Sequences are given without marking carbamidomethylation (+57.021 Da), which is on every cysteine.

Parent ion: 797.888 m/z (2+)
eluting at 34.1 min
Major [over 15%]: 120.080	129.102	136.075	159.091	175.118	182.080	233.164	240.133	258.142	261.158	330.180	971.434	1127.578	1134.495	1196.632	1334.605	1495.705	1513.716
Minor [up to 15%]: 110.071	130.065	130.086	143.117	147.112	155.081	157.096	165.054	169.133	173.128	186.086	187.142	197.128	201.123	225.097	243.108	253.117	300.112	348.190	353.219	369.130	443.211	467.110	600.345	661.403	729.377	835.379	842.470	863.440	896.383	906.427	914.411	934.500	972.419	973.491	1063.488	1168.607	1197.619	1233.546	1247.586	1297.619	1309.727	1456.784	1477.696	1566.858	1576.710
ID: FLSLYGDQLDMHR
Chance of being right: 99%
PTMs: none
Calculated monoisotopic mass: 1593.7610 Da
Backbone bonds with an ion: 7 of 12
Assigned peaks:
175.118: y1
443.211: y3
914.411: y7
971.434: y8
1134.495: y9
1247.586: y10
1334.605: y11
261.158: b2
348.190: b3
330.180: b3-18
906.427: b8-18
233.164: a2
110.071: H immonium
120.080: F immonium
136.075: Y immonium

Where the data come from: Species: Mus musculus. Proteomic profiling of mouse tumor and tissue samples after treatment with the oncolytic Jurona virus in hepatocellular carcinoma models. Treated tumors are compared with PBS-injected controls, and some groups also received anti-PD-1. Recorded for this sample: extract: FFPE tissue, SDS lysis, FASP trypsin digestion. The protease used was trypsin. The experiment used Orbitrap Exploris 480 as its mass spectrometer.